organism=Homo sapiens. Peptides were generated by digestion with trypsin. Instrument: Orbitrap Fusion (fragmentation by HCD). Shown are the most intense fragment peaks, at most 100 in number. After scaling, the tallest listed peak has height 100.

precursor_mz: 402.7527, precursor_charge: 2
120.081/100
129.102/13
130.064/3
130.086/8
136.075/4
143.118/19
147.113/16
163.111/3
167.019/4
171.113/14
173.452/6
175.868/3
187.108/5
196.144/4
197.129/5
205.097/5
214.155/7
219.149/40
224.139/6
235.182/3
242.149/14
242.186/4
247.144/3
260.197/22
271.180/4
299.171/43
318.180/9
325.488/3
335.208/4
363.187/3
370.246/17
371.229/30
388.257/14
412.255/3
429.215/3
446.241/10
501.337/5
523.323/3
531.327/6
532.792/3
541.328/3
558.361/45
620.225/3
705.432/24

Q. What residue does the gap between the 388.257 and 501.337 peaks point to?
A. Here the gap is 113.080, a match for leucine or isoleucine (L/I) with its residue mass of 113.084.

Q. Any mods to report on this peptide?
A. No, none.

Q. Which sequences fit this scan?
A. VFGIQLK, probability 99%

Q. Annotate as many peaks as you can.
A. 147.113 (y1), 260.197 (y2), 388.257 (y3), 501.337 (y4), 558.361 (y5), 705.432 (y6), 247.144 (b2), 129.102 (y1-H2O), 130.086 (y1-NH3), 242.186 (y2-H2O), 370.246 (y3-H2O), 371.229 (y3-NH3), 219.149 (a2), 143.118 (int. GI-CO), 171.113 (int. GI), 205.097 (int. FG), 214.155 (int. IQ-CO), 242.149 (int. IQ), 299.171 (int. GIQ), 318.180 (int. FGI), 412.255 (int. GIQL), 446.241 (int. FGIQ), 120.081 (imm(F))